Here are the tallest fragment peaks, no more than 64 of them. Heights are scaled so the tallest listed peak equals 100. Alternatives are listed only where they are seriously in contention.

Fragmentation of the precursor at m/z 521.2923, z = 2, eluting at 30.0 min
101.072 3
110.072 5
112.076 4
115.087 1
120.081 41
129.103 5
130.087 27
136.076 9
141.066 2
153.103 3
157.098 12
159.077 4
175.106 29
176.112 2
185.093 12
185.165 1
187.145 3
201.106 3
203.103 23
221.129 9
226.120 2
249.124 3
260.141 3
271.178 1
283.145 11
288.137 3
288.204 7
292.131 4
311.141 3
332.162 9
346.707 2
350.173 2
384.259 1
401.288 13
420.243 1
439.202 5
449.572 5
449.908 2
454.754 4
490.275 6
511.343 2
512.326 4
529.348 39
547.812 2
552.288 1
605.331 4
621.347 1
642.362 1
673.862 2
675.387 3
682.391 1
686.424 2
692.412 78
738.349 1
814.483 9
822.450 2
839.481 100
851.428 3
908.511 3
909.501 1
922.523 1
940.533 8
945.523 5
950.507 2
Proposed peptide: TTFYQIIR
P(correct): 0.99
Chemical formula: C49H76N12O13
Monoisotopic mass: 1040.5655 Da
Precursor mass error: +4.4 ppm
Share of listed intensity explained: 76%
Backbone bonds with an ion: 6 of 7
Source protein: Cyclic dehypoxanthine futalosine synthase (mqnC, A0A1M6J5X2)
Position in protein: 342-349
Observed mass: 1040.570 Da
Residues the ladder does not order: I7-R8
Annotation:
101.072 Q immonium
120.081 F immonium
136.076 Y immonium
175.106 a2
185.093 b2-H2O
203.103 b2
221.129 internal-TF-CO
249.124 internal-TF
271.178 y2-NH3
283.145 internal-FY-CO
288.204 y2
292.131 internal-YQ
311.141 internal-FY
332.162 b3-H2O
346.707 y5++
350.173 b3
384.259 y3-NH3
401.288 y3
420.243 y6++
439.202 internal-FYQ
512.326 y4-NH3
529.348 y4
552.288 internal-FYQI
675.387 y5-NH3
692.412 y5
822.450 y6-NH3
839.481 y6
922.523 y7-H2O
940.533 y7

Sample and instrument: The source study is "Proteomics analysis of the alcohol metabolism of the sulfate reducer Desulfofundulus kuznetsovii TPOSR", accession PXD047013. The sample was obtained from Desulfofundulus sp. TPOSR. The sample: strain: TPOSR (DSM 110707); genome: GCF_011393055.1; material: cells; treatment: lactate (20 mM) as electron donor; time: mid-exponential phase. The proteins had been digested by trypsin. Which instrument and fragmentation? Orbitrap Exploris 480 and HCD.